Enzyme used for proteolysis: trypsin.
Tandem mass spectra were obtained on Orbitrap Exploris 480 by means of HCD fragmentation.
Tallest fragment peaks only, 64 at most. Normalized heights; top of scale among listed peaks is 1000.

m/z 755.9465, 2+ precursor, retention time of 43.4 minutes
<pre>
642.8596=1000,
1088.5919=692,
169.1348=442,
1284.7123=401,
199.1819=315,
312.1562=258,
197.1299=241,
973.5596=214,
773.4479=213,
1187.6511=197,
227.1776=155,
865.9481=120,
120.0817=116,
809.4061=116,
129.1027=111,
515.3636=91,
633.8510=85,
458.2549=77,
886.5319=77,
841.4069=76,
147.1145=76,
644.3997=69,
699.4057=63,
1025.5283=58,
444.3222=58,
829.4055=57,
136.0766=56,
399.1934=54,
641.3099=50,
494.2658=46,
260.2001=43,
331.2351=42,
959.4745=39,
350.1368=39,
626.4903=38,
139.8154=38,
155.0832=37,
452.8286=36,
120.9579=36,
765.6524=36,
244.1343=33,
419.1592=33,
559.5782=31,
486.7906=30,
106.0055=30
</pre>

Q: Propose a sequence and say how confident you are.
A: ILPVDSIEEALALK [0.99]

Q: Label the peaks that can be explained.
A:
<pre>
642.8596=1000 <y12²⁺>,
1088.5919=692 <y10>,
169.1348=442 <internal PV-CO>,
1284.7123=401 <y12>,
199.1819=315 <a2>,
312.1562=258 <internal PVD>,
197.1299=241 <internal PV>,
973.5596=214 <y9>,
773.4479=213 <y7>,
1187.6511=197 <y11>,
227.1776=155 <b2>,
865.9481=120 <n/a>,
120.0817=116 <n/a>,
809.4061=116 <n/a>,
129.1027=111 <y1-H2O>,
515.3636=91 <y5>,
633.8510=85 <y12-H2O²⁺>,
458.2549=77 <n/a>,
886.5319=77 <y8>,
841.4069=76 <n/a>,
147.1145=76 <y1>,
644.3997=69 <y6>,
699.4057=63 <y13²⁺>,
1025.5283=58 <n/a>,
444.3222=58 <y4>,
829.4055=57 <n/a>,
136.0766=56 <n/a>,
399.1934=54 <internal PVDS>,
641.3099=50 <n/a>,
494.2658=46 <n/a>,
260.2001=43 <y2>,
331.2351=42 <y3>,
959.4745=39 <n/a>,
350.1368=39 <n/a>,
626.4903=38 <n/a>,
139.8154=38 <n/a>,
155.0832=37 <n/a>,
452.8286=36 <n/a>,
120.9579=36 <n/a>,
765.6524=36 <n/a>,
244.1343=33 <n/a>,
419.1592=33 <n/a>,
559.5782=31 <n/a>,
486.7906=30 <n/a>,
106.0055=30 <n/a>
</pre>

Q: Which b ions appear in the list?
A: b2.

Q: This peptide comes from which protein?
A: Probable 2-phosphosulfolactate phosphatase (C3Y92_01040, A0A4P6HG31, Solidesulfovibrio carbinolicus), residues 42 to 55.

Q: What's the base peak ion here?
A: Ion y12²⁺ is the peak at m/z 642.8596: the last 12 residues (PVDSIEEALALK), charge 2+.